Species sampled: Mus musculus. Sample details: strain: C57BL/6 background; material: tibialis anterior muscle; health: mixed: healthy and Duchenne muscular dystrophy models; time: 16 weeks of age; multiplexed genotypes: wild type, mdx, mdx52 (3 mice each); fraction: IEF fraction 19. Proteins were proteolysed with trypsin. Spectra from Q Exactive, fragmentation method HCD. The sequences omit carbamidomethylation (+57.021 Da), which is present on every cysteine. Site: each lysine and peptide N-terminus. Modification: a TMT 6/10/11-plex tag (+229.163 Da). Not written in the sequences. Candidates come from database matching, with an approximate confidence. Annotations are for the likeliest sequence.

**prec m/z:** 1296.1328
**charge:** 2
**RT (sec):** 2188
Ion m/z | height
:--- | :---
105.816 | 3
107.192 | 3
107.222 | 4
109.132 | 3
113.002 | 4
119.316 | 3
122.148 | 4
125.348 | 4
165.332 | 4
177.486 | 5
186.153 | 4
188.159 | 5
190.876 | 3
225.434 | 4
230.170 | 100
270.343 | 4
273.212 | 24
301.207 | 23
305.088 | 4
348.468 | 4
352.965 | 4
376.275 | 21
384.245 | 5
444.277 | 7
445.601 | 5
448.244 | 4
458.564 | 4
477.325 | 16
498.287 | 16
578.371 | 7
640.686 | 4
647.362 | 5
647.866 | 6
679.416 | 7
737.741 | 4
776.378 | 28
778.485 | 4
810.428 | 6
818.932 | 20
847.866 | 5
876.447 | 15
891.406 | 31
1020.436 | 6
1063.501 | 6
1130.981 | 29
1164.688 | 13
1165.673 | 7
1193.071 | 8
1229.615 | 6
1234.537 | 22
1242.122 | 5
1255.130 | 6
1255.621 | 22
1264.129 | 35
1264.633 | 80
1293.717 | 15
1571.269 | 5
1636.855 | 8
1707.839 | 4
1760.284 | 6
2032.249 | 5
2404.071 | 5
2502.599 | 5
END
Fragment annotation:
- y1, 376.275
- y2, 477.325
- y3, 578.371
- y4, 679.416
- y5, 778.485
- y9, 1293.717
- y9(2+), 647.362
- y12, 1636.855
- y12(2+), 818.932
- y13(2+), 876.447
- b1, 301.207
- b2, 448.244
- y16-18(2+), 1063.501
- b2-64, 384.245
- b3-64, 498.287
- b5-64, 776.378
- b6-64, 891.406
- b9-64, 1234.537
- a1, 273.212
- prec-64(2+), 1264.129
- tag ion, 230.170
- y9(2+)+i, 647.866
- prec-64(2+)+i, 1264.633
Candidates, best first:
#1 AM[Oxidation]NYDDEVDETREVTTTK (0.99)
PTMs: oxidation on M2; Precursor error: +1.4 ppm; Share of listed intensity explained: 68%; Cleavages seen: 10 of 17; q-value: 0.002; From protein: Titin (Ttn, A2ASS6); Position in protein: 33010-33027; Organism: Mus musculus; Measured neutral mass: 2590.251 Da; Order not shown by the fragments: N3-D5, E7-D9, E10-E13